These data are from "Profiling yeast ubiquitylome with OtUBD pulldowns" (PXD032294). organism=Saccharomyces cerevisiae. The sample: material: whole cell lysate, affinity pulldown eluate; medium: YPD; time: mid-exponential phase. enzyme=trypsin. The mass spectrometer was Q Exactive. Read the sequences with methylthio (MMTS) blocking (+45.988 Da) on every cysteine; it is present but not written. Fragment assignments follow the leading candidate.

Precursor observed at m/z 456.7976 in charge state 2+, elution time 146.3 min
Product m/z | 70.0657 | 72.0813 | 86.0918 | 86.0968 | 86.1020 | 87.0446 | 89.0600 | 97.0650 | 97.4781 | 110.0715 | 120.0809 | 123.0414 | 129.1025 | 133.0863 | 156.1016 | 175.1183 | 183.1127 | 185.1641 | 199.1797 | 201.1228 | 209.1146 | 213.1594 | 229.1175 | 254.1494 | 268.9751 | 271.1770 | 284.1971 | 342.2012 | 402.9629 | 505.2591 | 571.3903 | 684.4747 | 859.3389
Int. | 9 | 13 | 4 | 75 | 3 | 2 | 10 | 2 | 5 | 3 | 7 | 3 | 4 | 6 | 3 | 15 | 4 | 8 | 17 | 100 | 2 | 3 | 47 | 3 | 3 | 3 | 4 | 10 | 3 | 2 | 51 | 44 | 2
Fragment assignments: 86.0968: imm(L/I) | 175.1183: y1+ | 201.1228: a2+ | 229.1175: b2+ | 271.1770: y2-NH3+ | 284.1971: int. LIG | 342.2012: b3+ | 571.3903: y5+ | 684.4747: y6+
What it could be:
1. DILIGLLR	85%
2. another sequence or form	15%
Calculated mass: 911.5804 Da
Explained intensity: 74%
Cleavages seen: 3 of 7
Protein: Elongator complex protein 3 (ELP3, Q02908)
Position in protein: 454-461
Stretches of unproven order: D1-I2, I4-L7